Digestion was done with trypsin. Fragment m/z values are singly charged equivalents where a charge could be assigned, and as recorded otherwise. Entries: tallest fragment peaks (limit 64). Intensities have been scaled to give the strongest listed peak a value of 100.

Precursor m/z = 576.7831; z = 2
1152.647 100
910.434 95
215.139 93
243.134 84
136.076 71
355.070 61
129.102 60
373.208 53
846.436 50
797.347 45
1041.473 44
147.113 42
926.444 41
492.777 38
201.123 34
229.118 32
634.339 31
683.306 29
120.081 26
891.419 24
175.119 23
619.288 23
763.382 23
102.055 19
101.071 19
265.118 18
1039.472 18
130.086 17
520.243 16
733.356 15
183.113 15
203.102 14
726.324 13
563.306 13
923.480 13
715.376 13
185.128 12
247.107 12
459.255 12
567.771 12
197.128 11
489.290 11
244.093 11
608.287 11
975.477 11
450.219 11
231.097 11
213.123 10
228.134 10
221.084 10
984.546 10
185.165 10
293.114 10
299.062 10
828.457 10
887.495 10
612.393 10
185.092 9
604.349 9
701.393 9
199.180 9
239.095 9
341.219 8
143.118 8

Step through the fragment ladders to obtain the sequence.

The precursor ion at m/z 576.7831 carries charge 2+, so its neutral mass is 1151.552 Da.

Reading the y ions from the C-terminus, with water plus a proton (19.018) as the start:
y1 147.113: +128.095 = K
y3 373.208: +226.095 = tentatively E + P, order unknown
y4 520.243: +147.035 = M(+15.99)
y5 683.306: +163.063 = Y
y6 797.347: +114.041 = N
y7 910.434: +113.087 = L/I
y8 1039.472: +129.038 = E
Intact peptide (MH+) less the final y ion: 113.09 = L/I

From these steps alone: LELNYM[Oxidation][gap 226.095]K. I and L are not distinguished.

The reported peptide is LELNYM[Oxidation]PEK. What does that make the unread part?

226.095 = PE (calculated 226.095)
Its calculated mass is 1151.553 Da, and the precursor gives 1151.552.

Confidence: almost certain, 99%
Peak assignments: y7 (910.43), a2 (215.14), b2 (243.13), imm Y (136.08), y1-H2O (129.10), y3 (373.21), y7-CH4SO (846.44), y6 (797.35), y1 (147.11), y5 (683.31), imm E (102.06), y8 (1039.47), y1-NH3 (130.09), y4 (520.24), y6-CH4SO (733.36), y8-CH4SO (975.48)